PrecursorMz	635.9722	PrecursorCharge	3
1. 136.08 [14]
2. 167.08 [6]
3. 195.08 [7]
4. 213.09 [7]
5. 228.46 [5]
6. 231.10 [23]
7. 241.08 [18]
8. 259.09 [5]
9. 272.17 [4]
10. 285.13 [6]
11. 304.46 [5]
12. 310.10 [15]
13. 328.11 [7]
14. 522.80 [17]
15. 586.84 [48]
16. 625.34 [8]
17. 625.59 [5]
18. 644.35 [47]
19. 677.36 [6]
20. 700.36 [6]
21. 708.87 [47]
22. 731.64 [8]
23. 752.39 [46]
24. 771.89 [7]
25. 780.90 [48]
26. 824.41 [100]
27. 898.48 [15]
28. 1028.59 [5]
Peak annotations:
272.17 → y2 +PR
522.80 → y7^2+
586.84 → y8^2+ +Q
644.35 → y9^2+ +D
708.87 → y10^2+ +E
752.39 → y11^2+ +S
780.90 → y12^2+ +G
824.41 → y13^2+ +S
259.09 → b2 +EE
700.36 → y10-17^2+
771.89 → y12-18^2+
241.08 → b2-18
328.11 → b3-18
231.10 → a2
Proposed peptides:
* EESGSEDQFLNK[GG]RPR (99%)
Molecular formula: C78H124N26O30; Mass error: -1.5 ppm; Share of listed intensity explained: 79%; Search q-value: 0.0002; Order not shown by the fragments: F9-R13, P14-R15

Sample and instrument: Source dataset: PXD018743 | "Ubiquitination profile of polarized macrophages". Derived from Mus musculus. The sample: material: macrophages; treatment: interleukin-4; extract: K-ε-GG ubiquitin remnant peptide enrichment. The protease here was trypsin. MS instrument: Q Exactive | fragmentation: HCD.